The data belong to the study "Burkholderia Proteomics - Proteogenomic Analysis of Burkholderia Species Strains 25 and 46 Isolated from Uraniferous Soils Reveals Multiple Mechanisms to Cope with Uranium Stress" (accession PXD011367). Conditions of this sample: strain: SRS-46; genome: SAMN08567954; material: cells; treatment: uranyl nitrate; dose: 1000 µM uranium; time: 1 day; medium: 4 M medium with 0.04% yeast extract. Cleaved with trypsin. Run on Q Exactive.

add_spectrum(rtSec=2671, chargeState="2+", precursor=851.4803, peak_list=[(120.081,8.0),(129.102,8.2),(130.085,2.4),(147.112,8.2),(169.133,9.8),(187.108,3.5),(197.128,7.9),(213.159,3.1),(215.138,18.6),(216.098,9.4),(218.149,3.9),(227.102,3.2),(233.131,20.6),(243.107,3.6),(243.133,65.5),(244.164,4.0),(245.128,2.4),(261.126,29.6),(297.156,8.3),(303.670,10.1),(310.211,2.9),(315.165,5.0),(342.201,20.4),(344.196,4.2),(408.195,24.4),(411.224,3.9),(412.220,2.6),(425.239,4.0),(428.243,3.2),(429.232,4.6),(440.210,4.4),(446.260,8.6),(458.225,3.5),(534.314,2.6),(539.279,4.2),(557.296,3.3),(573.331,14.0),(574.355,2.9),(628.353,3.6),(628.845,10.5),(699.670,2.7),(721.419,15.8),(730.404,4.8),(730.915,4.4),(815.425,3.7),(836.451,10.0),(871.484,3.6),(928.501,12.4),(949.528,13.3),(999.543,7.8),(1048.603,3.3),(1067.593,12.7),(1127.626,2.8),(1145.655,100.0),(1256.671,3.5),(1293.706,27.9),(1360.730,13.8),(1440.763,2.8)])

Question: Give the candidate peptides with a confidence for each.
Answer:
1) LEVSQPVLDFKDIAK (firm)

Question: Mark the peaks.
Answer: immonium F 120.081, y1-H2O+ 129.102, y1-NH3+ 130.085, y1+ 147.112, PV-CO internal 169.133, VS internal 187.108, PV internal 197.128, VL internal 213.159, a2+ 215.138, SQ internal 216.098, y2+ 218.149, b2+ 243.133, VSQ-H2O internal 297.156, PVL internal 310.211, VSQ internal 315.165, b3+ 342.201, b4-H2O+ 411.224, VSQP internal 412.220, PVLD internal 425.239, y4-H2O+ 428.243, b4+ 429.232, y4+ 446.260, b5-H2O+ 539.279, b5+ 557.296, y10++ 573.331, y5+ 574.355, y11-H2O++ 628.353, b11++ 628.845, y6+ 721.419, y13++ 730.404, y7+ 836.451, y8+ 949.528, y9+ 1048.603, y10-H2O+ 1127.626, y10+ 1145.655, b11+ 1256.671, y12+ 1360.730
Probably mixed in: M(+15.99)IFPEPVISQAVEPK (2+, m/z 850.95): y2+ 244.164, b2+ 261.126, b3+ 408.195, y8+ 871.484, y12+ 1293.706, y13+ 1440.763